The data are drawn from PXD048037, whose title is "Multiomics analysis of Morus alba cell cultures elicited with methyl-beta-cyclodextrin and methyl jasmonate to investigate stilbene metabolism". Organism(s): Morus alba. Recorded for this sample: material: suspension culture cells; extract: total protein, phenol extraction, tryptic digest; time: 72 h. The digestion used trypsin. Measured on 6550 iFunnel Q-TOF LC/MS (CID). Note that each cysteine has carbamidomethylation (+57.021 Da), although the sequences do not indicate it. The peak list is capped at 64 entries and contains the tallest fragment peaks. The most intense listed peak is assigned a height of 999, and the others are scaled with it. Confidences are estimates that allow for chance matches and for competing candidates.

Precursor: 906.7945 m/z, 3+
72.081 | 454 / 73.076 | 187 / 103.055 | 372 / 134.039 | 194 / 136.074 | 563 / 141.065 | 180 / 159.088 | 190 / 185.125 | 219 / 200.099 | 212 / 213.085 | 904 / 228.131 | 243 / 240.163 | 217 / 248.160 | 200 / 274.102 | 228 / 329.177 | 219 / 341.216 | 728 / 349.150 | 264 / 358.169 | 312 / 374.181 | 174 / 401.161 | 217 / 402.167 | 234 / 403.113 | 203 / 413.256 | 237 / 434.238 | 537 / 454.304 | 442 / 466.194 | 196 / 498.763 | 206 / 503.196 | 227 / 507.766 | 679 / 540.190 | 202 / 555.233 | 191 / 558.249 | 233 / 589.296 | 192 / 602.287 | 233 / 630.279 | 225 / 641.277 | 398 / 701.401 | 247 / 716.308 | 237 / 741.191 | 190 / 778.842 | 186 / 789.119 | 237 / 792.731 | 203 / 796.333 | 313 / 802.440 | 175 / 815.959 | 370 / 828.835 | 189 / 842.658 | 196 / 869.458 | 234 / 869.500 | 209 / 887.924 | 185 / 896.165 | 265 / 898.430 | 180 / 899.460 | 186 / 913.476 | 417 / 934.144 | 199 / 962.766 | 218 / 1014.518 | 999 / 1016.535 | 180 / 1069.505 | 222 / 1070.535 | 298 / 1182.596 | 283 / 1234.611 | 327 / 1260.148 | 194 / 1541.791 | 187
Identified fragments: imm(V) 72.081 | imm(Y) 136.074 | b(3) 228.131 | y(2) 248.160 | b(4) 341.216 | int(QGY) 349.150 | int(TAQG) 358.169 | y(3) 434.238 | b(5) 454.304 | y(9)-H2O 2+ 498.763 | y(9) 2+ 507.766 | y(10) 2+ 589.296 | y(6) 701.401 | y(7) 802.440 | y(8)-H2O 899.460 | y(9) 1014.518 | y(11) 1234.611 | b(17) 1541.791
ID: GGLLIAEATGVSDTAQGYPDTPGIWTK
Conf.: 90%
Modifications: none; Chemical formula: C121H188N30O41; Theoretical neutral mass: 2717.3548 Da; Matched intensity: 38%; Backbone bonds with an ion: 10 of 26; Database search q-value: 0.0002; Protein: Putative 12-oxophytodienoate reductase 11 (L484_014299, W9S0R4); Location: 57-83; Precursor neutral mass: 2717.362 Da; Order not shown by the fragments: G1-L3, A6-Q16, P19-D20, P22-I24, T26-K27